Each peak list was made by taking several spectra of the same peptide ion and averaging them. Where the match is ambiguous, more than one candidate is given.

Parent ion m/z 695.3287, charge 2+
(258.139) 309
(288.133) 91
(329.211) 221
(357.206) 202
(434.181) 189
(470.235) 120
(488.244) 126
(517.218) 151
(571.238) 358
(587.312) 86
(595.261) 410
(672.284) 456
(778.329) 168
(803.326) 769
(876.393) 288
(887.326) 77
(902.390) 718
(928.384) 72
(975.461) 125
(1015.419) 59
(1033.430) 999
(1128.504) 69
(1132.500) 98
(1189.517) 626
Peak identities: y4 (434.181) | y5 (571.238) | y6 (672.284) | y7 (803.326) | y8 (902.390) | y9 (1033.430) | y9²⁺ (517.218) | y10 (1132.500) | y11 (1189.517) | y11²⁺ (595.261) | b3 (258.139) | b4 (357.206) | b5 (488.244) | b6 (587.312) | b11 (1128.504) | y9-H2O (1015.419) | b5-H2O (470.235) | a4 (329.211) | int(GVM) (288.133)
Candidates, best first:
1) SIGVMVMTHGDDK [firm, 99%]
Modifications: none
Formula: C57H96N16O20S2
Calculated mass: 1388.6428 Da
Explained intensity: 89%
Bonds covered: 9 of 12

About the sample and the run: Sample: Zea mays. For these spectra the fragmentation method was CID.